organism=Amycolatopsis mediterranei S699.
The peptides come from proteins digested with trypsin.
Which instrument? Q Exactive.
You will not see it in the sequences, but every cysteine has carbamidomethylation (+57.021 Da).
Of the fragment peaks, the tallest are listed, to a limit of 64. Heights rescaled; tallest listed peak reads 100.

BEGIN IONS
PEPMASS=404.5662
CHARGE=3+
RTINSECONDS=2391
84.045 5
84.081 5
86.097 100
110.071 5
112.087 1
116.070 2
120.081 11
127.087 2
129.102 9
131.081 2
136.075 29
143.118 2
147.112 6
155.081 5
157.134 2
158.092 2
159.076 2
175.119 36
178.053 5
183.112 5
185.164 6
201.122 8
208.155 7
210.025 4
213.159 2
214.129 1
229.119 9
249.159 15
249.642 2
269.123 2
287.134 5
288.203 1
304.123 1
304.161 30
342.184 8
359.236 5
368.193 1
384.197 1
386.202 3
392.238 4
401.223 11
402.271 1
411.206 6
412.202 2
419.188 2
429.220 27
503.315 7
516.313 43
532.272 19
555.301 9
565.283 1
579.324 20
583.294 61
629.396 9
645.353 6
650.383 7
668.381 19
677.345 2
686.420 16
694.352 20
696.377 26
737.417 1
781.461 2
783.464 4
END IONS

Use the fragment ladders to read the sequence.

In neutral form, the 3+ precursor at m/z 404.5662 has a mass of 1210.677 Da.

y ladder as read from the C-terminus, with water plus a proton (19.018) as the base:
y1 175.119: +156.101 = R
y2 304.161: +129.042 = E
y4 516.313: +212.152 = a gap consistent with L/I + V
y5 629.396: +113.083 = L/I
y6 686.420: +57.024 = G
y7 783.464: +97.044 = P
Remainder from the last y ion to MH+: 428.22 = a gap that this step does not resolve

b fragments, read from the N-terminus, starting with one proton (1.007):
b2 214.129: +213.122 = a gap consistent with G + R, or N + V
b3 342.184: +128.055 = Q
b4 429.220: +87.036 = S
b6 583.294: +154.074 = a gap consistent with G + P
b7 696.377: +113.083 = L/I

Sequence with mass gaps: [213.122]QSPGL[212.152]ER. Mass does not tell L from I, so L stands for either.

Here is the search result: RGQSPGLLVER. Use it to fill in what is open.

Gap 213.122 -> RG (213.123)
Gap 212.152 -> LV (212.152)
Calculated mass 1210.678 Da; observed 1210.677 Da.

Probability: 99%
Fragment ions: immonium L/I = 86.097, b6 = 583.294, y4 = 516.313, y1 = 175.119, y2 = 304.161, b4 = 429.220, b7 = 696.377, a7 = 668.381, y6 = 686.420, a4 = 401.223, a6 = 555.301, y5 = 629.396, internal VE = 229.119, internal VE-CO = 201.122, b3 = 342.184, b4-H2O = 411.206, internal LV-CO = 185.164, immonium E-H2O = 84.045, y2-NH3 = 287.134, internal PG = 155.081, y7 = 783.464, y7^2 = 392.238, y3-NH3 = 386.202, internal LV = 213.159, y1-NH3 = 158.092, internal PG-CO = 127.087, immonium R-NH3 = 112.087, b2 = 214.129, b6-H2O = 565.283